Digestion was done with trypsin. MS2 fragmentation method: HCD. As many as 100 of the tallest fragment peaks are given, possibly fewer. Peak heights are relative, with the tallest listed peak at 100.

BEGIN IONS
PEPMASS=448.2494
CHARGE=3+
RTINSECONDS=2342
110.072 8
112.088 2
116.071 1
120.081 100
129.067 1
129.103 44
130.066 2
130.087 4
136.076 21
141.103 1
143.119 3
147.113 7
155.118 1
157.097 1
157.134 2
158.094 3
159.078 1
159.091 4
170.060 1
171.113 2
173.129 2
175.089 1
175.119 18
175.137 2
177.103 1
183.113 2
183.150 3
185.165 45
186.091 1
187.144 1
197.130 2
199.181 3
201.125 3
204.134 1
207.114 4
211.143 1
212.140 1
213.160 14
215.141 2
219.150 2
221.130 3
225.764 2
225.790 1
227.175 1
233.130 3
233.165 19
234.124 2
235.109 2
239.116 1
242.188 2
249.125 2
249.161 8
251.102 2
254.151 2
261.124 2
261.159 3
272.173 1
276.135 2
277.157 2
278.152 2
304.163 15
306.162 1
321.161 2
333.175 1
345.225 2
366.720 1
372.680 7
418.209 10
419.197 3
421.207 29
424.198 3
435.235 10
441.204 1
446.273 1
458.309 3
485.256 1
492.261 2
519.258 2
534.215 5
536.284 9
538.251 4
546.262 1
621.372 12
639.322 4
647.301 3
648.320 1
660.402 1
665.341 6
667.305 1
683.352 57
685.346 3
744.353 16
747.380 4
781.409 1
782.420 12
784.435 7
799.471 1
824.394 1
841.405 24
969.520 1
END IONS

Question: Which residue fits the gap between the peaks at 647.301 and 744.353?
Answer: Gap: 97.052 | Match: proline (P) | Residue mass: 97.053

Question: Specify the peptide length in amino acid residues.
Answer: 11 residues.

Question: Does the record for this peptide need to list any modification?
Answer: No reportable modification.

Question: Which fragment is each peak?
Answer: y(1) at 175.119, y(2) at 304.163, y(4) at 534.215, y(5) at 647.301, y(6) at 744.353, y(6)++ at 372.680, y(7) at 841.405, y(7)++ at 421.207, y(8)++ at 485.256, b(2) at 261.159, y(1)-NH3 at 158.094, a(2) at 233.165, int. PPLDD at 538.251, imm R-NH3 at 112.088, imm F at 120.081

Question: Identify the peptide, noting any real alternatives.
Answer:
1. FILKPPLDDER, confident, 99%

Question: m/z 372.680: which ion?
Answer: m/z: 372.680 | Ion: y(6)++ | Description: the last 6 residues (PLDDER), charge 2+

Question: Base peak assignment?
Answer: m/z 120.081 represents imm F, namely the immonium ion of phenylalanine.

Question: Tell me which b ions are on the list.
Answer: b2.

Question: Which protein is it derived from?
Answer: Ribonuclease III domain-containing protein RNC1, chloroplastic (CFC21_036642, A0A9R1F8L1), residues 106 to 116; the same sequence is also encoded elsewhere (other genes: 2).